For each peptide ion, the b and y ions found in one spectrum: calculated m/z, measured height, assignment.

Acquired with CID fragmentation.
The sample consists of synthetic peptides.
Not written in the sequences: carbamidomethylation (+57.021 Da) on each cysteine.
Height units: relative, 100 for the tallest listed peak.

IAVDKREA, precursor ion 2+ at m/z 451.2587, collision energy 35
185.128=26 (b2),
252.150=10 (y4^2+),
284.197=3 (b3),
309.664=6 (y5^2+),
342.214=1 (b6^2+),
359.198=100 (y6^2+),
375.199=9 (y3),
394.717=99 (y7^2+),
399.224=12 (b4),
406.735=11 (b7^2+),
503.294=45 (y4),
618.321=46 (y5),
683.420=2 (b6),
717.389=44 (y6),
788.426=10 (y7)

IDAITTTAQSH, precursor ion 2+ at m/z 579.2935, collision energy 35
229.118=5 (b2),
272.130=2 (y5^2+),
300.155=5 (b3),
322.654=1 (y6^2+),
371.167=6 (y3),
373.177=1 (y7^2+),
413.239=1 (b4),
429.719=3 (y8^2+),
442.204=7 (y4),
465.238=6 (y9^2+),
514.287=6 (b5),
522.751=100 (y10^2+),
543.252=9 (y5),
615.335=2 (b6),
644.300=3 (y6),
716.383=18 (b7),
745.348=13 (y7),
787.420=10 (b8),
858.432=1 (y8),
915.478=1 (b9),
929.469=1 (y9),
1002.510=4 (b10)

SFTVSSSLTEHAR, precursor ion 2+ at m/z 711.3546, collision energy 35
235.108=5 (b2),
246.156=3 (y2),
336.155=11 (b3),
383.215=12 (y3),
407.214=2 (y7^2+),
435.224=4 (b4),
450.730=2 (y8^2+),
494.246=14 (y9^2+),
512.258=13 (y4),
522.256=4 (b5),
543.781=18 (y10^2+),
594.304=46 (y11^2+),
609.288=1 (b6),
613.305=35 (y5),
624.299=1 (b12^2+),
667.839=5 (y12^2+),
696.320=3 (b7),
726.389=24 (y6),
809.404=2 (b8),
813.421=54 (y7),
900.453=57 (y8),
910.452=2 (b9),
987.485=100 (y9),
1039.494=2 (b10),
1086.554=19 (y10),
1176.553=5 (b11),
1187.601=11 (y11),
1247.590=6 (b12)

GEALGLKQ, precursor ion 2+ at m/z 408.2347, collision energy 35
147.076=31 (y1),
187.071=38 (b2),
258.108=40 (b3),
275.171=35 (y2),
315.203=22 (y6^2+),
335.200=7 (b7^2+),
371.193=55 (b4),
379.724=11 (y7^2+),
388.255=12 (y3),
428.214=10 (b5),
445.277=100 (y4),
541.298=53 (b6),
558.361=33 (y5),
629.398=59 (y6),
669.393=80 (b7)

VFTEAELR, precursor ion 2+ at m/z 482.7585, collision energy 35
175.119=9 (y1),
247.144=35 (b2),
288.203=9 (y2),
348.192=9 (b3),
359.690=9 (y6^2+),
417.246=9 (y3),
488.283=13 (y4),
617.325=13 (y5),
718.373=100 (y6),
790.398=4 (b7)

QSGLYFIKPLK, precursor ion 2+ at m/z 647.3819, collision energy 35
216.098=7 (b2),
260.197=5 (y2),
273.119=3 (b3),
357.250=87 (y3),
373.252=2 (y6^2+),
386.203=11 (b4),
454.784=23 (y7^2+),
469.261=2 (b8^2+),
485.345=73 (y4),
511.326=5 (y8^2+),
517.787=3 (b9^2+),
539.837=30 (y9^2+),
549.267=15 (b5),
574.329=29 (b10^2+),
583.353=18 (y10^2+),
598.429=46 (y5),
696.335=7 (b6),
745.497=100 (y6),
809.419=20 (b7),
908.560=97 (y7),
937.514=20 (b8),
1021.644=10 (y8),
1034.567=3 (b9),
1078.666=38 (y9),
1147.651=24 (b10),
1165.698=15 (y10)

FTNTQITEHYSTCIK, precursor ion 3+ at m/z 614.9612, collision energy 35
249.123=8 (b2),
454.718=3 (y7^2+),
464.214=1 (b4),
519.240=1 (y8^2+),
521.275=2 (y4),
569.763=12 (y9^2+),
592.273=3 (b5),
608.307=2 (y5),
626.306=10 (y10^2+),
690.335=9 (y11^2+),
740.859=19 (y12^2+),
771.371=2 (y6),
797.880=100 (y13^2+),
848.404=21 (y14^2+),
908.429=1 (y7),
935.447=2 (b8)

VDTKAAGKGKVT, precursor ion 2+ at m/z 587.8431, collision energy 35
215.103=2 (b2),
219.134=2 (y2),
316.150=2 (b3),
404.250=5 (y4),
430.272=5 (y9^2+),
444.245=3 (b4),
478.780=40 (b10^2+),
480.795=100 (y10^2+),
515.282=10 (b5),
528.314=98 (b11^2+),
532.345=3 (y5),
538.309=15 (y11^2+),
643.341=1 (b7),
660.404=14 (y7),
731.441=25 (y8),
771.436=5 (b8),
828.457=2 (b9),
859.536=2 (y9),
956.552=7 (b10),
960.584=2 (y10)

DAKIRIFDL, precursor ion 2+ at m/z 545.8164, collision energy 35
187.071=2 (b2),
247.129=5 (y2),
315.166=3 (b3),
394.197=3 (y3),
422.756=16 (b7^2+),
428.250=10 (b4),
452.784=33 (y7^2+),
480.269=46 (b8^2+),
488.303=100 (y8^2+),
507.281=2 (y4),
584.352=5 (b5),
663.382=23 (y5),
697.436=6 (b6),
776.466=33 (y6),
844.504=7 (b7),
904.561=4 (y7),
959.531=2 (b8)

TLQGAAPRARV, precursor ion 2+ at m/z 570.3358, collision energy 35
215.139=18 (b2),
274.187=6 (y2),
299.693=8 (y5^2+),
335.211=6 (y6^2+),
343.198=11 (b3),
345.224=14 (y3),
370.730=6 (y7^2+),
398.227=3 (b8^2+),
399.241=20 (y8^2+),
400.219=15 (b4),
433.746=11 (b9^2+),
463.270=52 (y9^2+),
471.256=23 (b5),
511.796=100 (b10^2+),
519.812=23 (y10^2+),
542.293=41 (b6),
598.378=18 (y5),
639.346=4 (b7),
669.415=11 (y6),
740.453=18 (y7),
795.447=18 (b8),
797.474=27 (y8),
866.484=15 (b9),
925.533=11 (y9),
1022.585=3 (b10)

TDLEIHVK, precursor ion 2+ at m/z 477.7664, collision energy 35
147.113=9 (y1),
217.082=36 (b2),
246.181=22 (y2),
248.666=5 (y4^2+),
313.187=5 (y5^2+),
330.166=14 (b3),
355.179=2 (b6^2+),
369.729=53 (y6^2+),
383.240=21 (y3),
404.714=3 (b7^2+),
427.243=29 (y7^2+),
459.209=57 (b4),
496.324=40 (y4),
572.293=10 (b5),
625.367=59 (y5),
709.352=19 (b6),
738.451=100 (y6),
808.420=22 (b7),
853.478=7 (y7)

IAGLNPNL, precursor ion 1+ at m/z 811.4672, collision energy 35
246.145=5 (y2),
343.198=55 (y3),
355.234=6 (b4),
457.241=47 (y4),
469.277=100 (b5),
566.330=10 (b6),
627.346=9 (y6),
680.373=40 (b7),
698.383=10 (y7)